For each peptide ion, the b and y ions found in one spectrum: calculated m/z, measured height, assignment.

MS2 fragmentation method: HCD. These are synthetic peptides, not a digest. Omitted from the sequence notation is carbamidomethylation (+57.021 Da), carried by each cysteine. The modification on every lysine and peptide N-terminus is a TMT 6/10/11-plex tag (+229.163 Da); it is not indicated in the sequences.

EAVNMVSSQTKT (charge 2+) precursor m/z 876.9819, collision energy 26
1394.751,26 = y11
1323.714,21 = y10
1276.641,11 = b10
1224.646,42 = y9
1175.593,11 = b9
1110.603,16 = y8
979.562,37 = y7
960.502,16 = b7
880.494,68 = y6
873.470,53 = b6
817.453,100 = b11^2
793.462,21 = y5
774.402,32 = b5
706.430,5 = y4
643.361,26 = b4
578.371,16 = y3
529.318,37 = b3
477.323,11 = y2
430.250,21 = b2
359.213,26 = b1

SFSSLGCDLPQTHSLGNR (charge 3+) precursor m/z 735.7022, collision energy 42
1237.628,3 = y11
1196.582,3 = b9
1122.601,4 = y10
1083.498,50 = b8
1009.517,46 = y9
968.471,5 = b7
912.465,14 = y8
808.440,30 = b6
784.406,37 = y7
751.419,31 = b5
683.358,29 = y6
638.335,100 = b4
551.303,39 = b3
546.299,47 = y5
505.262,8 = y9^2
464.271,27 = b2
459.267,20 = y4
346.183,16 = y3
342.183,8 = y6^2
317.202,30 = b1
289.162,4 = y2
175.119,37 = y1

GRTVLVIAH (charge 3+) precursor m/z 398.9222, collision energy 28
968.645,4 = b7
855.561,18 = b6
756.493,5 = b5
552.350,5 = y5
520.345,100 = b8^2
484.826,95 = b7^2
439.266,3 = y4
428.284,60 = b6^2
378.750,13 = b5^2
340.198,3 = y3
322.208,2 = b4^2
272.674,2 = b3^2
227.114,14 = y2
222.150,3 = b2^2
156.077,92 = y1